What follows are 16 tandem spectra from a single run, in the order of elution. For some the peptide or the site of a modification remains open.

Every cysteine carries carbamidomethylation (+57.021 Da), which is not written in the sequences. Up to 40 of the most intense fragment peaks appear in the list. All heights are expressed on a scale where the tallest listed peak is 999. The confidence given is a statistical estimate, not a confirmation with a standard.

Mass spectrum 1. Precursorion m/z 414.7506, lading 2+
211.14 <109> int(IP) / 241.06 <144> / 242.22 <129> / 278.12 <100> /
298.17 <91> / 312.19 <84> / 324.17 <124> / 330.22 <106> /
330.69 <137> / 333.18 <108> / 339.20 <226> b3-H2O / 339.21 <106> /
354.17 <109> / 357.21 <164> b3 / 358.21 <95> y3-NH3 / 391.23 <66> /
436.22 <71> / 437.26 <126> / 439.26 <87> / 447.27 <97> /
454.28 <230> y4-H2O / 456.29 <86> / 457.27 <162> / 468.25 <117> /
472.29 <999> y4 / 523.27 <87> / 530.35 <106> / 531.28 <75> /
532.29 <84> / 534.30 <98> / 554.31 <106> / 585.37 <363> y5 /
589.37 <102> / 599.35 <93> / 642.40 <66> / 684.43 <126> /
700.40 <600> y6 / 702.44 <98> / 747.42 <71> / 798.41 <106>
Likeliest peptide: KDIPLSR
Confidence: 85%
Mods: none; Mass error: +0.2 ppm

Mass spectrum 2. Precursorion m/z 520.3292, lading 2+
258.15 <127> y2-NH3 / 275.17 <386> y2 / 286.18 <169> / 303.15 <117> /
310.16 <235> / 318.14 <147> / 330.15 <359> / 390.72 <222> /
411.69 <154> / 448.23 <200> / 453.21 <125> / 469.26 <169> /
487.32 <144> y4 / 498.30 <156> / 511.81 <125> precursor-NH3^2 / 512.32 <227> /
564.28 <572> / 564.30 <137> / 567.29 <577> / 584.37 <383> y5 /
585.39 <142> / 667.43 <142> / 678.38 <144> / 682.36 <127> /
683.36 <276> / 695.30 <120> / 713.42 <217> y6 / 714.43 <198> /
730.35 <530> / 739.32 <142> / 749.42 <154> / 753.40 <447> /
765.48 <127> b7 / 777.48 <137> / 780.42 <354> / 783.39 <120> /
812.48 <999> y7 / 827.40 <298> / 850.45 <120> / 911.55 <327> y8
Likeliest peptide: KVVEPVLQK
Confidence: 99%
Mods: none; Mass error: +0.1 ppm; Taxon: Flavobacterium johnsoniae

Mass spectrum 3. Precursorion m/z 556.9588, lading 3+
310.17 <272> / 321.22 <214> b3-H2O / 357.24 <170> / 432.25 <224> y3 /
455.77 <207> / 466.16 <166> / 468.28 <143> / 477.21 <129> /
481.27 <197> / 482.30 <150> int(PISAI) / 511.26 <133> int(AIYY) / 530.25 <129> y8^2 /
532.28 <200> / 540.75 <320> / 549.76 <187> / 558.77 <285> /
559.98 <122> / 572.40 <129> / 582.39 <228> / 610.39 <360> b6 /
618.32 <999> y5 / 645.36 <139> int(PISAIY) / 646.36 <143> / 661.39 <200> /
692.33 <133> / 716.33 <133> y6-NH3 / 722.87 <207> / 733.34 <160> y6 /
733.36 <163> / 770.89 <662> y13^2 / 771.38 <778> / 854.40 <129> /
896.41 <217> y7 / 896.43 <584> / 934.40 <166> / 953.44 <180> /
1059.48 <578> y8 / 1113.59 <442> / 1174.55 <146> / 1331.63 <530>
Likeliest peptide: KPISAIYYDGEKER
Confidence: 90%
Mods: none; Mass error: +1.6 ppm

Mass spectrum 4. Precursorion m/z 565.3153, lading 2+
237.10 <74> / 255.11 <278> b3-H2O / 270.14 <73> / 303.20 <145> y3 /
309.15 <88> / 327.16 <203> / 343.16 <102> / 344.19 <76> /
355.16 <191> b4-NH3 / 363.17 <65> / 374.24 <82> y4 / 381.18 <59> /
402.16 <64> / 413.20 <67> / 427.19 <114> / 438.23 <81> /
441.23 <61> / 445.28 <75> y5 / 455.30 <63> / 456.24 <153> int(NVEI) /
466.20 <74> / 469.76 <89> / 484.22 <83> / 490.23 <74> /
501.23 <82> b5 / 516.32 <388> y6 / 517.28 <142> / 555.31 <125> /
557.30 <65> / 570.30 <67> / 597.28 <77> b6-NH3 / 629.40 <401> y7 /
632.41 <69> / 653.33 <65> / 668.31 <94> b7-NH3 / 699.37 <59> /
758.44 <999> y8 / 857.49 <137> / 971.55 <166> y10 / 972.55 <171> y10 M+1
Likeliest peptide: GTNVEIAAAVGK
Confidence: 99%
Mods: none; Mass error: +1.9 ppm; Taxon: Flavobacterium johnsoniae

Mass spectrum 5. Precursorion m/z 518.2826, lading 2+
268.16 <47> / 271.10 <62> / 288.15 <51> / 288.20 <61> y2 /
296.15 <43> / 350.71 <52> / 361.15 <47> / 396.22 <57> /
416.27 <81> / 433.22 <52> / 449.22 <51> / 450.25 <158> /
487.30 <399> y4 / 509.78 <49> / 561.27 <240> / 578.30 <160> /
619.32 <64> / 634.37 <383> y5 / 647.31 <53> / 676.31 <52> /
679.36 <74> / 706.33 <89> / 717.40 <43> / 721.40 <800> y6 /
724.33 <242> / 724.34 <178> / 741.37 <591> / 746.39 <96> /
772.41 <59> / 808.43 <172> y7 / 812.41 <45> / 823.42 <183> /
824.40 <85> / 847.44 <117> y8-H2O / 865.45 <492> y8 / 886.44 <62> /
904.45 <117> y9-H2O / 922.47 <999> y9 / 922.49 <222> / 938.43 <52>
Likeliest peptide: LGGSSFAQIR
Confidence: 99%
Mods: none; Mass error: -0.2 ppm; Taxon: Flavobacterium johnsoniae

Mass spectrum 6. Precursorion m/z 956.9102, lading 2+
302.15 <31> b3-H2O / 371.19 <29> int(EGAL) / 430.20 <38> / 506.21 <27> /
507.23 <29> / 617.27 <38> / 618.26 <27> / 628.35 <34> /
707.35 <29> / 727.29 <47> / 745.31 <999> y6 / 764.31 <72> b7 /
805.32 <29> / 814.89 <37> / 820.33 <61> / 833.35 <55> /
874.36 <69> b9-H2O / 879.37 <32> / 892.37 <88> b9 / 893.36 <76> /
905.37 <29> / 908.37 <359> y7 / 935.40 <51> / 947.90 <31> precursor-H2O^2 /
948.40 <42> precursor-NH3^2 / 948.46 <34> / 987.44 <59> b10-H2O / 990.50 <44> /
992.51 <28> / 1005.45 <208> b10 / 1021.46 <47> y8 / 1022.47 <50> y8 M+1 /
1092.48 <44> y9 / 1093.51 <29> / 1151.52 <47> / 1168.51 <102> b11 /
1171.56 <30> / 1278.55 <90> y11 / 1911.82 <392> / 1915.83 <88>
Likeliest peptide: ATFADEEGALYPDNDER
Confidence: 90%
Mods: none; Mass error: -3.4 ppm; Taxon: Flavobacterium johnsoniae

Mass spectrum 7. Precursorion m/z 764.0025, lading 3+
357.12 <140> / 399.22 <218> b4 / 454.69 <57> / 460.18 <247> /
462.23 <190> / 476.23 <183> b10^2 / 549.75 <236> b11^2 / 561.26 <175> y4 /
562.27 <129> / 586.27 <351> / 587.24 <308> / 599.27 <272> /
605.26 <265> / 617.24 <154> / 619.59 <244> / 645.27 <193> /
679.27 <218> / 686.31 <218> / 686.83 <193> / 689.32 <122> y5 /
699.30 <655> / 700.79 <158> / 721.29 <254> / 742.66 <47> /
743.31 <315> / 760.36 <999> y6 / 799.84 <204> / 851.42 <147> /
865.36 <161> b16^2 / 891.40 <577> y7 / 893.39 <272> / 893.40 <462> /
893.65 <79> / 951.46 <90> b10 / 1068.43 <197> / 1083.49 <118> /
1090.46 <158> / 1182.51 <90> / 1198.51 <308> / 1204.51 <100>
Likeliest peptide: IGEVHDGAATM[+15.9949]DWMAQEQER
Confidence: 90%
Mods: oxidation on M11; Mass error: +2.9 ppm; Taxon: Flavobacterium johnsoniae

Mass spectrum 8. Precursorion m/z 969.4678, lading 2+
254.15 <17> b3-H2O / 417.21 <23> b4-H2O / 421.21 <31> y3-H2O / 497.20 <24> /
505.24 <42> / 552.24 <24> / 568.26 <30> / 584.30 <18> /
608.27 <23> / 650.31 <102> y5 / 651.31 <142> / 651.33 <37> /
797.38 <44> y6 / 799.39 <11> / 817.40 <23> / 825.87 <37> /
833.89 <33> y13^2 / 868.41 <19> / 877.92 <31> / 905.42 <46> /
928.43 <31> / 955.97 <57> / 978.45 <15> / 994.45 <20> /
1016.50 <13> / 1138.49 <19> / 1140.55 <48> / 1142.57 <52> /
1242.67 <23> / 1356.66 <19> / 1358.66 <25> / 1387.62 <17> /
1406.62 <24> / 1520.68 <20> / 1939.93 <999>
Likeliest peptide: LASYFDTSKQFPNEYK
Confidence: 45%
Competing matches: IASYFDTSKQFPNEYK 45%
I/L variants: identical fragment masses.

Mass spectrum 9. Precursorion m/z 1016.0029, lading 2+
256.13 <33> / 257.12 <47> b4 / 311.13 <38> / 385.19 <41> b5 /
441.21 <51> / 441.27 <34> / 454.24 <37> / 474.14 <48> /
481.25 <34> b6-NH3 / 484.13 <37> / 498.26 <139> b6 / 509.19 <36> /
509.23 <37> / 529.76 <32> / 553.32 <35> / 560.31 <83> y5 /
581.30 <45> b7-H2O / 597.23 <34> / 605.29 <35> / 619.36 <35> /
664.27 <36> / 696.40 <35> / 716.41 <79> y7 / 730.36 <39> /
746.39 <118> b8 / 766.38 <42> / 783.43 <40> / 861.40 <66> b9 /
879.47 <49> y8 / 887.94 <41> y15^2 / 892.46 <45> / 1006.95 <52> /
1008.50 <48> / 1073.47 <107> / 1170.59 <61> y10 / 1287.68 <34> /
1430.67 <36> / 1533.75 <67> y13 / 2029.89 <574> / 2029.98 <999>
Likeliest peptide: GAAGQITFDQYYGVQSVAR
Confidence: 90%
Mods: none; Mass error: +2.7 ppm; Taxon: Flavobacterium johnsoniae

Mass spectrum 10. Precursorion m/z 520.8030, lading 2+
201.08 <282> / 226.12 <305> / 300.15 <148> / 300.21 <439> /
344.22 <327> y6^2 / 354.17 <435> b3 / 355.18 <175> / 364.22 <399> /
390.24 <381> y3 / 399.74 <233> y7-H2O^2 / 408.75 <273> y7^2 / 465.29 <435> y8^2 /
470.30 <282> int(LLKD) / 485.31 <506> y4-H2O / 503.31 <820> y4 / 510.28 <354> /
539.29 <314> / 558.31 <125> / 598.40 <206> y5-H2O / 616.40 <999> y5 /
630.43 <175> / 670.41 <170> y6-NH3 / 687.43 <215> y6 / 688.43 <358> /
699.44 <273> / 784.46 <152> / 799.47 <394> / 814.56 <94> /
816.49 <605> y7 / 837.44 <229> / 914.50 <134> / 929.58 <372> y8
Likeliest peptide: [-17.0265]-QLEALLKDK
Confidence: 99%
Mods: cyclisation to pyroglutamate on the N-terminus; Mass error: +0.1 ppm; Taxon: Flavobacterium johnsoniae

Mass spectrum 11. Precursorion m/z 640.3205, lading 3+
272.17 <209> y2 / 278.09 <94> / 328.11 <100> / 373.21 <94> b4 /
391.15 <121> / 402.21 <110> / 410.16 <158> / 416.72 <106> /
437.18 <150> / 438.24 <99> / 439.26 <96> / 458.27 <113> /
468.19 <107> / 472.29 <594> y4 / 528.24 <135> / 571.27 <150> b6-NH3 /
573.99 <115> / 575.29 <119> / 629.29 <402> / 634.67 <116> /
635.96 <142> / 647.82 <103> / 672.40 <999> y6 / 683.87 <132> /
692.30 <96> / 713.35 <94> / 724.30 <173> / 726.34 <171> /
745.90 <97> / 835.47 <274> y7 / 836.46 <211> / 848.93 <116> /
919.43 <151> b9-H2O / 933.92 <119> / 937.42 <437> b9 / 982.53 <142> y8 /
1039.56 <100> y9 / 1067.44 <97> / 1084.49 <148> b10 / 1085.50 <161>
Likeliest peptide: IGTTTNEYGFYSITVPR
Confidence: 90%
Mods: none; Mass error: -3.9 ppm; Taxon: Flavobacterium johnsoniae

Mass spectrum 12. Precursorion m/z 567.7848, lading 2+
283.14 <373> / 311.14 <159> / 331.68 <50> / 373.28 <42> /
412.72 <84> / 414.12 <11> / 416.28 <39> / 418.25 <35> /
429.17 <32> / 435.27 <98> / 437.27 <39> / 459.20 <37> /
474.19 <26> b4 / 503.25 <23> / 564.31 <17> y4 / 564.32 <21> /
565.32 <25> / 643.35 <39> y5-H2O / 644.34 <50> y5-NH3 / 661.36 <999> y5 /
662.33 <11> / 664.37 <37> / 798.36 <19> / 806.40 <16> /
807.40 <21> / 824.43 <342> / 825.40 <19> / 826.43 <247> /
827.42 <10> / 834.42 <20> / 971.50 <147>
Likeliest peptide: LNMDPIEFR
Confidence: 85%
Mods: none; Mass error: +1.0 ppm; Taxon: Flavobacterium johnsoniae

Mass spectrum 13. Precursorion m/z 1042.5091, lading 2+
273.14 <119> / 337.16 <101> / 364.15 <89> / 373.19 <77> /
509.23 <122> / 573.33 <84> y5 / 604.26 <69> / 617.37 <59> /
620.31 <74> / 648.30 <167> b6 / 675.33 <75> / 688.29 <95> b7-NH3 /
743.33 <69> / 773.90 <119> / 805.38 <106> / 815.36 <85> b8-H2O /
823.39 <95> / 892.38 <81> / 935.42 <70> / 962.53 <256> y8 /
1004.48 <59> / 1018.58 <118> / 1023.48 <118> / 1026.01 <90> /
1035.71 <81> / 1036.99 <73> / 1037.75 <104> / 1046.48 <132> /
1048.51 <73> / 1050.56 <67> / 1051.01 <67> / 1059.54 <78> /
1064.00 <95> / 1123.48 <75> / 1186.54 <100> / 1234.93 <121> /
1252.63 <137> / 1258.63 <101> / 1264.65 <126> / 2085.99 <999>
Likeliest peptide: GNISFEGQTGMFLENLAQK
Confidence: 60%

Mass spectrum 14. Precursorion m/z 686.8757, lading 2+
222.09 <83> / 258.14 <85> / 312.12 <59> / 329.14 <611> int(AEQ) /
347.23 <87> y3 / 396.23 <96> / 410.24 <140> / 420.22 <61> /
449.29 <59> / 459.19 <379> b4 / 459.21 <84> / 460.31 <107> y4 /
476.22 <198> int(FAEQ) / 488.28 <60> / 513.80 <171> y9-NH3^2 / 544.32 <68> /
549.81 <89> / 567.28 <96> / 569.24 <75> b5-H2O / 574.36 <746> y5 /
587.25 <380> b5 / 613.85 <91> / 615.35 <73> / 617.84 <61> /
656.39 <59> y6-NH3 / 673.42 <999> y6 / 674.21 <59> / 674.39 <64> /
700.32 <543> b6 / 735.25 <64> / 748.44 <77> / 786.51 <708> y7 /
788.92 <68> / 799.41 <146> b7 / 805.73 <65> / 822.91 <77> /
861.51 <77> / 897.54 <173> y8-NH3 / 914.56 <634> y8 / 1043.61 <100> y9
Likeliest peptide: [-17.0265]-QFAEQLVNLTVK
Confidence: 99%
Mods: cyclisation to pyroglutamate on the N-terminus; Mass error: -2.2 ppm; Taxon: Flavobacterium johnsoniae

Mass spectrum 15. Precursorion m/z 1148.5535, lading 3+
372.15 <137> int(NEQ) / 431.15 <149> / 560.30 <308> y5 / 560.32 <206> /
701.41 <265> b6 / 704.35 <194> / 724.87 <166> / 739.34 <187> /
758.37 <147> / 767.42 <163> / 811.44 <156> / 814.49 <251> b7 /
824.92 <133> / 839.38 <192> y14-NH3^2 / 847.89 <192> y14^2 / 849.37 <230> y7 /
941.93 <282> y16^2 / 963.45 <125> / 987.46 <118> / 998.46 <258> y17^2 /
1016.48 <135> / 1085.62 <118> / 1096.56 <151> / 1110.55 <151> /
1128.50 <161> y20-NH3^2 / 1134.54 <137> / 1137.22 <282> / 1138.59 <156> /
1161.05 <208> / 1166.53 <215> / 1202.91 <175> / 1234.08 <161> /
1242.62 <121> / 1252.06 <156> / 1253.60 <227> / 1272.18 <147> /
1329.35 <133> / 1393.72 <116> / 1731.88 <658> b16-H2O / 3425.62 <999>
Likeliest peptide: LPVMFIIENNGYGLSTPTNEQYLCENLADK
Confidence: 90%
Mods: only the fixed ones; Mass error: -1.1 ppm; Taxon: Flavobacterium johnsoniae

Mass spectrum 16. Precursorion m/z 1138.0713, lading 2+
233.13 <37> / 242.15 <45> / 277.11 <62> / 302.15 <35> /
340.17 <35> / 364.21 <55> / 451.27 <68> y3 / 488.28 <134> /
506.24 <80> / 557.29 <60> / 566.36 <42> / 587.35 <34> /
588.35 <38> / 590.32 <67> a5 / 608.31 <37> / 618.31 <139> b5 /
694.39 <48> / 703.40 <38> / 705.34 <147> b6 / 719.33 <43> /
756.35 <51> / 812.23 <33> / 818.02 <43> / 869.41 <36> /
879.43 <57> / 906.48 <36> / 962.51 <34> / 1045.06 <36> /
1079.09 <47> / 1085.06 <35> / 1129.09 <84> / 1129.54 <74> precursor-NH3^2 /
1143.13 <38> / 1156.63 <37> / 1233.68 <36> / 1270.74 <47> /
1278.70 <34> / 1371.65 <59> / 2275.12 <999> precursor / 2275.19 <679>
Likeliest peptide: EFLDISSIDYNGLDELIYR
Confidence: 60%
Probable second peptide in the scan: VAGVTESSFQLIDNINVGGQVK, 2+, precursor 1138.10. Ions: y5 at 488.28, b6 at 557.29, y6 at 587.35, y11 at 1156.63

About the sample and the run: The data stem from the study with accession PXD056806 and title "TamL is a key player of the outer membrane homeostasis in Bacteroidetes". Biological source: Flavobacterium johnsoniae. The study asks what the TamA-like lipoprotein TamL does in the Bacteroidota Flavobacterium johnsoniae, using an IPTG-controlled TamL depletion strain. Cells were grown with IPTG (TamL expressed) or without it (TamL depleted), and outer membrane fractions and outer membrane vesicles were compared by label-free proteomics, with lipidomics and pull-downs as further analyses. The sample: medium: CYE medium. Protease for the digest: trypsin. Analysis was carried out on timsTOF Pro.